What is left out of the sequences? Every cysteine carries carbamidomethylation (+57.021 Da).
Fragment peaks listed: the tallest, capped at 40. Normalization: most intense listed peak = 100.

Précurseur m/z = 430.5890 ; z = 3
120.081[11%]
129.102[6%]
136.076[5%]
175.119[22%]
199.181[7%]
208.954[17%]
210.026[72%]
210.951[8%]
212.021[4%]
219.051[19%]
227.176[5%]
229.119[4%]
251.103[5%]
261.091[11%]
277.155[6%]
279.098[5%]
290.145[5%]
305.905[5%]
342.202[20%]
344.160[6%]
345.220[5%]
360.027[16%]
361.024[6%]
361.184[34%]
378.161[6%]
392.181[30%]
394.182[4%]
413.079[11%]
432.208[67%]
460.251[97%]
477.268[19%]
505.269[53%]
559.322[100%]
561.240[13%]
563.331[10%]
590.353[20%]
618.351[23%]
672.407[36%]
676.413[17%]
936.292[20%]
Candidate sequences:
1) ILDYIIVVADR: 99%
Elemental formula: C60H100N14O17 | Precursor mass error: +4.7 ppm | Bonds covered: 9 of 10 | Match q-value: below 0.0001 | Taxon: Toxoplasma gondii | Neutral mass: 1288.745 Da
Labelled peaks: 175.12 y1, 290.15 y2, 361.18 y3, 460.25 y4, 559.32 y5, 672.41 y6, 227.18 b2, 342.20 b3, 505.27 b4, 618.35 b5, 344.16 y3-NH3, 199.18 a2, 590.35 a5, 229.12 int. LD, 251.10 int. DY-CO, 277.16 int. YI, 279.10 int. DY, 392.18 int. LDY, 136.08 immonium Y

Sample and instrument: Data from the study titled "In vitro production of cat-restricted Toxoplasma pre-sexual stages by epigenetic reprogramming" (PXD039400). Species listed for the study: Homo sapiens and Toxoplasma gondii RH. Sample details: strain: RH AP2XII-1 mAID / AP2XI-2 mAID; material: infected human foreskin fibroblast cells; genotype: AP2XII-1 and AP2XI-2 conditional double knockdown (auxin-inducible degron); treatment: indole-3-acetic acid (AP2 depletion); time: 48 h; medium: DMEM with 10% fetal bovine serum. The proteins had been digested by trypsin. The data come from Q Exactive HF.